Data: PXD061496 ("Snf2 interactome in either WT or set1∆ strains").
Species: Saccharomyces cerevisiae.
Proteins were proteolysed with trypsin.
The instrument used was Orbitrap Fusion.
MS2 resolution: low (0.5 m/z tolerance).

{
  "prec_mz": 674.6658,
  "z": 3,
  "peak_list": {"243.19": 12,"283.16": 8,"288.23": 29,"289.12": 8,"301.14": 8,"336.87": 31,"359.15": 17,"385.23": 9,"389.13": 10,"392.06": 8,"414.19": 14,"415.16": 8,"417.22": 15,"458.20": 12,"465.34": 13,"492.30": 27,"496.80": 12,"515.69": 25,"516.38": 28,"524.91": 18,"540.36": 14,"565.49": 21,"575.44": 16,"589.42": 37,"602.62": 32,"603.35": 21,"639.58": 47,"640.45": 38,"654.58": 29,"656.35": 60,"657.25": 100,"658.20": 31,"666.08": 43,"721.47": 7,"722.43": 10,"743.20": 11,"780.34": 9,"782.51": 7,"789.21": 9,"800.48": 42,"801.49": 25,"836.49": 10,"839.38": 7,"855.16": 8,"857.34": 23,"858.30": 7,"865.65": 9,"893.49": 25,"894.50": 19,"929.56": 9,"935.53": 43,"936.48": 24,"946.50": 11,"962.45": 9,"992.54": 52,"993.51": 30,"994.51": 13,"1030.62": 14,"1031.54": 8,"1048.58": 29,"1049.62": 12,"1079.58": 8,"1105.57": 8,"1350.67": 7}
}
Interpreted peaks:
y2 288.23
y3 417.22
y5 575.44
y6++ 336.87
y7 800.48
y8 929.56
y8++ 465.34
y9 1030.62
y9++ 515.69
y10++ 565.49
b3 392.06
b6 780.34
b7 893.49
b8 992.54
b8++ 496.80
b11 1350.67
y7-H2O 782.51
a4 492.30
y7 13C 801.49
b8 13C 993.51
y9 13C 1031.54
Match: [+27.9949]-FESQYPIVTEQPSAEIR
Chance of being right: 75%
Next best: FES[+27.9949]QYPIVTEQPSAEIR (15%)
Too few site-determining ions to place the modification firmly.
Protein match: SWI/SNF global transcription activator complex subunit SWP82 (SWP82, P43554)
Location: 270-286
Protein's organism: Saccharomyces cerevisiae